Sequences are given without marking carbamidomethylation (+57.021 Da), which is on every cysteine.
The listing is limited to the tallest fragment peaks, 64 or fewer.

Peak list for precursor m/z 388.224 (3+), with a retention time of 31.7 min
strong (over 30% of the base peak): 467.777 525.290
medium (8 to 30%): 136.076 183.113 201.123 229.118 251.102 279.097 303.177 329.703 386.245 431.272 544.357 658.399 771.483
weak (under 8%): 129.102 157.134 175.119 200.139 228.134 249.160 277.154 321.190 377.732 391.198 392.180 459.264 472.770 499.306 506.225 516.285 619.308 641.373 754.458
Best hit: LDYLNLKGAR (confidence 0.99)
Modifications: none
Chemical formula: C52H87N15O15
Monoisotopic mass: 1161.6506 Da
Bonds covered: 8 of 9
Measured neutral mass: 1161.650 Da
Residues the ladder does not order: G8-A9
Ion assignments:
y1+ 175.12
y3+ 303.18
y4+ 431.27
y5+ 544.36
y6+ 658.40
y6++ 329.70
y7+ 771.48
y7++ 386.25
y8++ 467.78
y9++ 525.29
b2+ 229.12
b3+ 392.18
b5+ 619.31
y6-NH3+ 641.37
y6-NH3++ 321.19
y7-NH3+ 754.46
y7-NH3++ 377.73
y9-H2O++ 516.29
a2+ 201.12
internal LN-CO 200.14
internal LN 228.13
internal YL-CO 249.16
internal DY-CO 251.10
internal YL 277.15
internal DY 279.10
internal YLN 391.20
internal DYLN 506.23
immonium Y 136.08

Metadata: Conditions of this sample: run type: standard. Acquired with HCD fragmentation. These are synthetic peptides, not a digest.